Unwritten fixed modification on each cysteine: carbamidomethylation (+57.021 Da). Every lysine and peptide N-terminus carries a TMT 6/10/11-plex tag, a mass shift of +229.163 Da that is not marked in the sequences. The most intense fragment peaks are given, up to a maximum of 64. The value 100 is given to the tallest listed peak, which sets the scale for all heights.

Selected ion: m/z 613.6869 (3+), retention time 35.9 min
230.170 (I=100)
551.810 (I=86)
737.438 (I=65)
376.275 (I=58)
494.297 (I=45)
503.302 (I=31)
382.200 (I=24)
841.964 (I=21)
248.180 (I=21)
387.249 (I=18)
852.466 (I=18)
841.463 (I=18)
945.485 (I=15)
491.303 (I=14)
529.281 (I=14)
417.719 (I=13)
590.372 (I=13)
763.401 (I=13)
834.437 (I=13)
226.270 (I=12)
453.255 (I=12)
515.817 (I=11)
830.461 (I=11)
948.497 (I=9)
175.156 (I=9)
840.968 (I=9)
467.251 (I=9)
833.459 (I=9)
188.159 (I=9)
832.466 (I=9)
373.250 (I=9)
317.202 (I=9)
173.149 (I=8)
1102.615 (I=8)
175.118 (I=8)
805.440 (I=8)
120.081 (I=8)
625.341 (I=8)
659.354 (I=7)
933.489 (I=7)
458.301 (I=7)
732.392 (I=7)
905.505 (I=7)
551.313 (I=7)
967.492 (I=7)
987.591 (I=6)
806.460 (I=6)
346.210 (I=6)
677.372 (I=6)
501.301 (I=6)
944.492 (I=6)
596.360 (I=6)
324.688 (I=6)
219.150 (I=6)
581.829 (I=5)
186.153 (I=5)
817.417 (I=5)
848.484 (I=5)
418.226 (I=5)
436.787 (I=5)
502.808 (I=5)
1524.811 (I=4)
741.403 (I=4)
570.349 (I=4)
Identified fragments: 120.081 F immonium, 230.170 cleaved tag, 376.275 y1, 387.249 b3 2+, 418.226 y5-NH3 2+, 436.787 b4 2+, 491.303 y2, 494.297 b5 2+, 551.810 b6 2+, 590.372 y3, 625.341 b7 2+, 732.392 b9 2+, 737.438 y4, 852.466 y5, 967.492 y6, 987.591 b5, 1102.615 b6
Proposed peptides: {"GKEVDN[+0.9840]FVDK": "high"}
PTMs: deamidation on N6
Theoretical neutral mass: 1838.0394 Da
Precursor error: -0.3 ppm
Bonds covered: 7 of 9
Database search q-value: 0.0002
Protein: Coatomer subunit delta (ARCN1, P48444)
Position in protein: 232-241
Protein's organism: Homo sapiens
Order not shown by the fragments: G1-E3

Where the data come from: Taxonomy: Homo sapiens. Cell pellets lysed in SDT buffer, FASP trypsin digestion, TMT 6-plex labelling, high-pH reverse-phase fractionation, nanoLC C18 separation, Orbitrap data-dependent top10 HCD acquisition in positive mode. Experimental condition: strain: SaOS-2; material: osteosarcoma cells; tmt mix: MST4 overexpression and empty vector control, three replicates each. Enzymatic digestion was performed using trypsin. Which instrument and fragmentation? Orbitrap Fusion and HCD.